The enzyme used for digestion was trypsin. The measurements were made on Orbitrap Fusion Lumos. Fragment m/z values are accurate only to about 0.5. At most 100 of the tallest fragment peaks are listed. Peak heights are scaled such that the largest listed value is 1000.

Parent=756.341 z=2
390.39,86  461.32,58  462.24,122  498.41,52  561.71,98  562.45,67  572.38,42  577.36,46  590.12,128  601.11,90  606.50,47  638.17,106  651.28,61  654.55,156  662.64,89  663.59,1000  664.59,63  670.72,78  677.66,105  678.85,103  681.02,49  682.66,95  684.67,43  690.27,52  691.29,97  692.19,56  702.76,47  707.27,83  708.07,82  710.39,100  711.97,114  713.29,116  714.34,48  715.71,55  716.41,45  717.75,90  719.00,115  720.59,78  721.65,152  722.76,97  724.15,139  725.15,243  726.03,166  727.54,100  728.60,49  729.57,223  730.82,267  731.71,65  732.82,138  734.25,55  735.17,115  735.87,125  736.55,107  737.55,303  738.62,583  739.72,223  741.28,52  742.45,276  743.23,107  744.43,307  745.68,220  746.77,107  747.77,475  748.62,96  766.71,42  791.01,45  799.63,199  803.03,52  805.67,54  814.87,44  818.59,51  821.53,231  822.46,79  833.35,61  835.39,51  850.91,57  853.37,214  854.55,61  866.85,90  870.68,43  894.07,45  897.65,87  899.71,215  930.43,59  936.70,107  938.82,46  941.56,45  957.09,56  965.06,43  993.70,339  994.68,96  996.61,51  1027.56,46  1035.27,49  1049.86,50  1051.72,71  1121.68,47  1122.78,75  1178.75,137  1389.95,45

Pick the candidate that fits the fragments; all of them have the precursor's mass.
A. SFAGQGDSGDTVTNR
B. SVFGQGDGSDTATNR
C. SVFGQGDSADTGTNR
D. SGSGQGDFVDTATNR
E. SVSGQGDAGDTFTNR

B.

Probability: 0.99
Fragment assignments: {"390.39": "y(3)", "461.32": "y(4)", "562.45": "y(5)", "677.66": "y(6)", "821.53": "y(8)", "936.70": "y(9)", "993.70": "y(10)", "1121.68": "y(11)", "561.71": "y(11)^2", "1178.75": "y(12)", "590.12": "y(12)^2", "663.59": "y(13)^2", "713.29": "y(14)^2", "1051.72": "b(11)", "1122.78": "b(12)", "818.59": "b(9)-17", "747.77": "p-18^2", "822.46": "y(8) 13C", "994.68": "y(10) 13C"}